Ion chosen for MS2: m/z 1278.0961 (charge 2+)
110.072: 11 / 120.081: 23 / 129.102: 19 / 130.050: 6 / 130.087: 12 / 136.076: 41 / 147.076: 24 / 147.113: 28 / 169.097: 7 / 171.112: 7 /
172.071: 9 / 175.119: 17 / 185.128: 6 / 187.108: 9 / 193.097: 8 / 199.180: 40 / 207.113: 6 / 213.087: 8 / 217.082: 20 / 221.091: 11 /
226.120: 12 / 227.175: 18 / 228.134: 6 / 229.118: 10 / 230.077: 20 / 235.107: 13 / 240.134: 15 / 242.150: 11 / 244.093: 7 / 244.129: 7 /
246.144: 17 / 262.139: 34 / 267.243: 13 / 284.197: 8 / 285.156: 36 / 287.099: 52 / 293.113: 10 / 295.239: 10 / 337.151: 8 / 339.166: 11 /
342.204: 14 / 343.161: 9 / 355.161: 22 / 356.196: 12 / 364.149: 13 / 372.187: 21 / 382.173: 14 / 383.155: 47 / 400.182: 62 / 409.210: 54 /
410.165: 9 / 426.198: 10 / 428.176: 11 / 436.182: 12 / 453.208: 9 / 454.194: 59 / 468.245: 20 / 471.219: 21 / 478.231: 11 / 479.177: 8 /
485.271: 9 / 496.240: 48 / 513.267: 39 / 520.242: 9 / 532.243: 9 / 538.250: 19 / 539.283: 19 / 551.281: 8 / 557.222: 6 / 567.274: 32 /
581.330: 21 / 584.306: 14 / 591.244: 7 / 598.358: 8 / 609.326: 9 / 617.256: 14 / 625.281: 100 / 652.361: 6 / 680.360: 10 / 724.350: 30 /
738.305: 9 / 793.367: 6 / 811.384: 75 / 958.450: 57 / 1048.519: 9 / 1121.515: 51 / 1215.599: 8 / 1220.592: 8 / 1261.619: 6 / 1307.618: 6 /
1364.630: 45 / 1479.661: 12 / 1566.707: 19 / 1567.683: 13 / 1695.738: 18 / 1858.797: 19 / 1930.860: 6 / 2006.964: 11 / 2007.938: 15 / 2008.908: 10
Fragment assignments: 625.281 is y_5; 811.384 is y_7; 400.182 is int IDNG; 958.450 is y_8; 409.210 is y_3; 287.099 is int DNG; 1121.515 is y_9; 496.240 is b_5-NH3; 1364.630 is y_12; 136.076 is imm. Y; 199.180 is a_2; 513.267 is b_5; 285.156 is int NGL; 262.139 is y_2; 724.350 is y_6; 147.113 is y_1; 120.081 is imm. F; 230.077 is int DN; 217.082 is int ES; 1858.797 is y_16; 538.250 is y_4; 1566.707 is y_14; 129.102 is y_1-H2O; 227.175 is b_2; 1695.738 is y_15; 342.204 is b_3; 235.107 is int AY; 364.149 is int AYE; 130.087 is y_1-NH3; 1479.661 is y_13; 242.150 is int GLA; 680.360 is b_7-NH3; 293.113 is int YE; 229.118 is int ID; 172.071 is int NG; 485.271 is a_5; 343.161 is int IDN; 520.242 is y_4-H2O; 187.108 is int SV; 609.326 is b_6-NH3; 479.177 is int SEFD; 1220.592 is y_10; 171.112 is int GL; 244.129 is y_2-H2O; 169.097 is int SV-H2O; 207.113 is int AY-CO; 185.128 is int LA; 1307.618 is y_11; 793.367 is y_7-H2O
Proposed peptide: IIDNGLAYESN[Deamidated]GSVYFSVSEFDK (98%)
Formula: C115H167N25O41; Observed mass: 2554.178 Da; Residues the ladder does not order: N4-G5, L6-A7

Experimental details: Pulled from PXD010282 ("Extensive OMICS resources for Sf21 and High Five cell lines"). The study's record names Spodoptera frugiperda and Trichoplusia ni. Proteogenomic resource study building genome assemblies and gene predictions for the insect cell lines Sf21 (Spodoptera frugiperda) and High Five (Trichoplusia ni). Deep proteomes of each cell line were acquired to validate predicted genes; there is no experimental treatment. Experimental condition: strain: Sf21; material: cells; extract: tryptic peptides, high pH reversed-phase prefractionated; method: MaxQuant Andromeda peak list, HCD FTMS. Peptides were generated by digestion with trypsin. Fragment peaks have been charge-reduced to 1+ wherever their charge could be determined.